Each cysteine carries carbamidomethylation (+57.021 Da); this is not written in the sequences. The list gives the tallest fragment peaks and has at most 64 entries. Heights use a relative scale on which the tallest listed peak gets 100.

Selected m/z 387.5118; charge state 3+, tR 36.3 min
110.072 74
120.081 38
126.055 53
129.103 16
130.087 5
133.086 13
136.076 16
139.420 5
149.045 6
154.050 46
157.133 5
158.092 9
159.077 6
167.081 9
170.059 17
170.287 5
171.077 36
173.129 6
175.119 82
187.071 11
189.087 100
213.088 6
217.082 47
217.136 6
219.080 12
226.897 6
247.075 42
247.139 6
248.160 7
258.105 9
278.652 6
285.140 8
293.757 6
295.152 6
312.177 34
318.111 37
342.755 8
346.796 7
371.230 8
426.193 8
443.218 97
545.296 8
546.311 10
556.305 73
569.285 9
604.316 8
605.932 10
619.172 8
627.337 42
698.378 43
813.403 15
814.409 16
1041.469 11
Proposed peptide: SEMN[+0.9840]AALMHR, probability 99%
Molecular formula: C46H77N15O16S2
Monoisotopic mass: 1159.5114 Da
Share of listed intensity explained: 63%
From protein: GRB2-related adapter protein 2 (GRAP2, O75791)
Taxon: Homo sapiens
Observed mass: 1159.514 Da
Fragment annotation:
- 175.119: y1
- 312.177: y2
- 443.218: y3
- 556.305: y4
- 278.652: y4^2
- 627.337: y5
- 698.378: y6
- 813.403: y7
- 217.082: b2
- 158.092: y1-NH3
- 295.152: y2-NH3
- 426.193: y3-NH3
- 189.087: a2
- 159.077: int. N[+0.9840]A-CO
- 187.071: int. N[+0.9840]A
- 219.080: int. MN[+0.9840]-CO
- 247.075: int. MN[+0.9840]
- 318.111: int. MN[+0.9840]A
- 110.072: immonium H

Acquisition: This sample is of Homo sapiens origin. Fragmentation was done with HCD.